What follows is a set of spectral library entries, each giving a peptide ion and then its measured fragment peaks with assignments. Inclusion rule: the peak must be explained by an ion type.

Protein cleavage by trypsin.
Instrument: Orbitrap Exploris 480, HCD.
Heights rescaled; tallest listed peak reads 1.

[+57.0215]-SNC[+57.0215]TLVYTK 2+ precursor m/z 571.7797
m_z 129.102 | relInt 0.26 | ion y1-H2O
m_z 130.086 | relInt 0.20 | ion y1-NH3
m_z 133.043 | relInt 0.12 | ion imm(C(cam))
m_z 136.076 | relInt 0.14 | ion imm(Y)
m_z 147.113 | relInt 0.50 | ion y1
m_z 215.139 | relInt 0.14 | ion int. TL
m_z 230.150 | relInt 0.13 | ion y2-H2O
m_z 231.109 | relInt 0.10 | ion a2
m_z 241.093 | relInt 0.14 | ion b2-H2O
m_z 248.160 | relInt 0.68 | ion y2
m_z 259.103 | relInt 0.36 | ion b2
m_z 262.085 | relInt 0.08 | ion int. C[+57.0215]T
m_z 314.207 | relInt 0.09 | ion int. TLV
m_z 357.158 | relInt 0.10 | ion int. C[+57.0215]TL-H2O
m_z 375.170 | relInt 0.19 | ion int. C[+57.0215]TL
m_z 393.212 | relInt 0.09 | ion y3-H2O
m_z 411.223 | relInt 1.00 | ion y3
m_z 419.134 | relInt 0.11 | ion b3
m_z 474.237 | relInt 0.12 | ion int. C[+57.0215]TLV
m_z 502.170 | relInt 0.13 | ion b4-H2O
m_z 510.292 | relInt 0.49 | ion y4
m_z 520.182 | relInt 0.09 | ion b4
m_z 615.256 | relInt 0.09 | ion b5-H2O
m_z 623.376 | relInt 0.50 | ion y5
m_z 724.424 | relInt 0.48 | ion y6
m_z 884.455 | relInt 0.59 | ion y7
m_z 981.472 | relInt 0.10 | ion y8-NH3
m_z 998.497 | relInt 0.19 | ion y8
Assignment confidence: 90%

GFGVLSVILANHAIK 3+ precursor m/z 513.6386
m_z 120.081 | relInt 0.90 | ion imm(F)
m_z 129.102 | relInt 0.27 | ion y1-H2O
m_z 130.086 | relInt 0.06 | ion y1-NH3
m_z 147.113 | relInt 0.08 | ion y1
m_z 157.097 | relInt 0.10 | ion int. GV
m_z 159.113 | relInt 0.07 | ion int. SV-CO
m_z 173.128 | relInt 0.03 | ion int. LS-CO
m_z 177.102 | relInt 1.00 | ion a2
m_z 185.165 | relInt 0.07 | ion int. VL-CO
m_z 187.107 | relInt 0.06 | ion int. SV
m_z 201.123 | relInt 0.08 | ion int. LS
m_z 205.097 | relInt 0.24 | ion b2
m_z 213.159 | relInt 0.04 | ion int. VL
m_z 262.118 | relInt 0.19 | ion b3
m_z 270.181 | relInt 0.07 | ion int. GVL
m_z 282.181 | relInt 0.14 | ion int. VLS-H2O
m_z 300.192 | relInt 0.10 | ion int. VLS
m_z 323.146 | relInt 0.05 | ion int. ANH
m_z 357.213 | relInt 0.06 | ion int. GVLS
m_z 383.733 | relInt 0.04 | ion y7²⁺
m_z 394.183 | relInt 0.06 | ion int. ANHA
m_z 436.228 | relInt 0.05 | ion int. LANH
m_z 440.273 | relInt 0.06 | ion y8²⁺
m_z 468.293 | relInt 0.06 | ion y4
m_z 533.325 | relInt 0.05 | ion y10²⁺
m_z 582.335 | relInt 0.08 | ion y5
m_z 653.373 | relInt 0.28 | ion y6
m_z 766.456 | relInt 0.39 | ion y7
m_z 879.541 | relInt 0.31 | ion y8
m_z 978.608 | relInt 0.08 | ion y9
m_z 1065.640 | relInt 0.13 | ion y10
Assignment confidence: 99%

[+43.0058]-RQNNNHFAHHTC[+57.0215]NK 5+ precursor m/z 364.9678
m_z 120.081 | relInt 0.30 | ion imm(F)
m_z 129.102 | relInt 0.62 | ion y1-H2O
m_z 130.086 | relInt 0.25 | ion y1-NH3
m_z 147.113 | relInt 0.18 | ion y1
m_z 200.114 | relInt 1.00 | ion b1
m_z 261.155 | relInt 0.17 | ion y2
m_z 300.179 | relInt 0.13 | ion a2
m_z 311.146 | relInt 0.09 | ion b2-NH3
m_z 321.144 | relInt 0.17 | ion y5-H2O²⁺
m_z 328.173 | relInt 0.44 | ion b2
m_z 330.150 | relInt 0.40 | ion y5²⁺
m_z 398.680 | relInt 0.22 | ion y6²⁺
m_z 421.186 | relInt 0.17 | ion y3
m_z 422.524 | relInt 0.09 | ion y10³⁺
m_z 422.859 | relInt 0.10 | ion y10³⁺+i
m_z 425.188 | relInt 0.17 | ion b3-NH3
m_z 442.216 | relInt 0.25 | ion b3
m_z 507.734 | relInt 0.14 | ion y8²⁺
m_z 522.238 | relInt 0.31 | ion y4
m_z 539.234 | relInt 0.09 | ion b4-NH3
m_z 641.284 | relInt 0.09 | ion y5-H2O
m_z 659.295 | relInt 0.19 | ion y5
Assignment confidence: 85%

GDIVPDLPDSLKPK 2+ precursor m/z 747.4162
m_z 129.102 | relInt 0.18 | ion y1-H2O
m_z 147.113 | relInt 0.04 | ion y1
m_z 173.056 | relInt 0.03 | ion b2
m_z 185.092 | relInt 0.04 | ion int. PD-CO
m_z 201.123 | relInt 0.03 | ion int. SL
m_z 213.087 | relInt 0.24 | ion int. PD
m_z 244.165 | relInt 0.13 | ion y2
m_z 258.144 | relInt 0.12 | ion a3
m_z 286.140 | relInt 0.75 | ion b3
m_z 300.119 | relInt 0.03 | ion int. PDS
m_z 326.171 | relInt 0.14 | ion int. PDL
m_z 357.213 | relInt 0.06 | ion a4
m_z 372.260 | relInt 0.06 | ion y3
m_z 385.208 | relInt 0.10 | ion b4
m_z 413.203 | relInt 0.09 | ion int. LPDS
m_z 449.272 | relInt 0.03 | ion y8²⁺
m_z 538.251 | relInt 0.04 | ion int. PDLPD
m_z 541.298 | relInt 0.15 | ion int. PDSLK
m_z 555.313 | relInt 0.24 | ion y10²⁺
m_z 572.376 | relInt 0.08 | ion y5
m_z 604.847 | relInt 0.03 | ion y11²⁺
m_z 625.282 | relInt 0.05 | ion int. PDLPDS
m_z 710.372 | relInt 0.07 | ion b7
m_z 784.456 | relInt 0.34 | ion y7
m_z 897.540 | relInt 0.18 | ion y8
m_z 1012.566 | relInt 0.09 | ion y9
m_z 1091.610 | relInt 0.04 | ion y10-H2O
m_z 1109.620 | relInt 1.00 | ion y10
Assignment confidence: 99%